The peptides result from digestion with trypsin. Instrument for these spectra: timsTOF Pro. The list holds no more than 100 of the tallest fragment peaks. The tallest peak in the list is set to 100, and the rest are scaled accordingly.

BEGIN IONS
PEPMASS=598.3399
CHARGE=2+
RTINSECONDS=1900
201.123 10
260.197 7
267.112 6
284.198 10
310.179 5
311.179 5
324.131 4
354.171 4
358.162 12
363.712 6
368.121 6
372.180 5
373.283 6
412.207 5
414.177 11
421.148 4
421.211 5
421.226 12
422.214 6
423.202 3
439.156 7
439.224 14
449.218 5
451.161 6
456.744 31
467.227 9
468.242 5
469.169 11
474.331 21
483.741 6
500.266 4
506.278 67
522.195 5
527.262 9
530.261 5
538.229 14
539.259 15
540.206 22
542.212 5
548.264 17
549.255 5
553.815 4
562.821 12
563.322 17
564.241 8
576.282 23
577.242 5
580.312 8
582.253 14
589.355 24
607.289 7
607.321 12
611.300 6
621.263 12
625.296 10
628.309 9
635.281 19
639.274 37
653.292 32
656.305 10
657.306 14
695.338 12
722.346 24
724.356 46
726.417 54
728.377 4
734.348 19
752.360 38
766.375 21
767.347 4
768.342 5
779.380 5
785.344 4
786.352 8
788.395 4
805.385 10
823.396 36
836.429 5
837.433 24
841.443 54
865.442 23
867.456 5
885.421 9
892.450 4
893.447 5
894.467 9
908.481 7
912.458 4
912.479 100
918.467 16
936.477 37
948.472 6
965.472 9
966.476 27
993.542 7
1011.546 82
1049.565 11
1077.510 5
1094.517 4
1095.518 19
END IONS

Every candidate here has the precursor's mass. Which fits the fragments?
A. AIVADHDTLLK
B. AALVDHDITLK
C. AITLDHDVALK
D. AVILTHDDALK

A, i.e. AIVADHDTLLK. Matched b and y ions per candidate: 20 for A, 12 for B, 8 for C and 8 for D.

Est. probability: 99%
Peaks accounted for: 260.197: y2; 373.283: y3; 474.331: y4; 589.355: y5; 726.417: y6; 363.712: y6++; 841.443: y7; 421.226: y7++; 912.479: y8; 456.744: y8++; 1011.546: y9; 506.278: y9++; 562.821: y10++; 284.198: b3; 607.321: b6; 722.346: b7; 823.396: b8; 412.207: b8++; 936.477: b9; 1049.565: b10; 894.467: y8-H2O; 993.542: y9-H2O; 553.815: y10-H2O++; 805.385: b8-H2O; 918.467: b9-H2O; 908.481: a9; 324.131: internal ADH; 368.121: internal DHD; 423.202: internal VADH; 439.156: internal ADHD; 467.227: internal HDTL; 469.169: internal DHDT; 563.322: y10++ isotope
Looks chimeric with: VEELFHEYK (2+, m/z 597.30): 310.179: y2; 358.162: b3; 576.282: y4; 836.429: y6; 965.472: y7; 1094.517: y8